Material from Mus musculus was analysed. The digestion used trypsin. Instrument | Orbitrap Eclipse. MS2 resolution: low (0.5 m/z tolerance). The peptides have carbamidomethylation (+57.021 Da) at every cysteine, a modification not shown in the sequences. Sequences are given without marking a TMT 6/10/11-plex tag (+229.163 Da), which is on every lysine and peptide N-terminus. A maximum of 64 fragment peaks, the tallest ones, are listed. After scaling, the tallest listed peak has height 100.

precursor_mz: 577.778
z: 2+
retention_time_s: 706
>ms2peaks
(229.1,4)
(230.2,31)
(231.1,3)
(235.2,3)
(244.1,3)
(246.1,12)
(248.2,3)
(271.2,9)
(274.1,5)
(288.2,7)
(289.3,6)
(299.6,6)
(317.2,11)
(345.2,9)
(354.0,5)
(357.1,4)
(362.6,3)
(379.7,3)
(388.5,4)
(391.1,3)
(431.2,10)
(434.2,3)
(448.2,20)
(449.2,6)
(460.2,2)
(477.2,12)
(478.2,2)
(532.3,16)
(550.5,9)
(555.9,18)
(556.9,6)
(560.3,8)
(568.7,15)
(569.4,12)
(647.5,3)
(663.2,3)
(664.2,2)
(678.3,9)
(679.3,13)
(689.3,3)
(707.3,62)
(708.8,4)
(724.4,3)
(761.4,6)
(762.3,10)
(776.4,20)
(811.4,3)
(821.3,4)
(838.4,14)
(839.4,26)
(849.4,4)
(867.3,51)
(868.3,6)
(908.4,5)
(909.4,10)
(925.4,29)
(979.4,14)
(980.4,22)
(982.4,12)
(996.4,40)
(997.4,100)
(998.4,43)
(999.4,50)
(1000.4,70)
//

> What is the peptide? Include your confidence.
  SCTECIR - 0.99

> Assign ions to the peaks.
707.3: b4, 867.3: b5, 839.4: a5, 980.4: b6, 448.2: y3, 568.7: prec-18^2, 838.4: y6, 679.3: a4, 477.2: b2, 317.2: b1, 431.2: y3-17, 678.3: y5, 271.2: y2-17, 560.3: b3-18 or y4-17, 288.2: y2, 868.3: b5+i, 849.4: b5-18, 821.3: y6-17, 689.3: b4-18, 478.2: b2+i

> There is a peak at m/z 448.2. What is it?
m/z 448.2 = y3; the last 3 residues (CIR), charge 1+.

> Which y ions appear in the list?
y2, y3, y5 and y6.

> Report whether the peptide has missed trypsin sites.
No missed sites.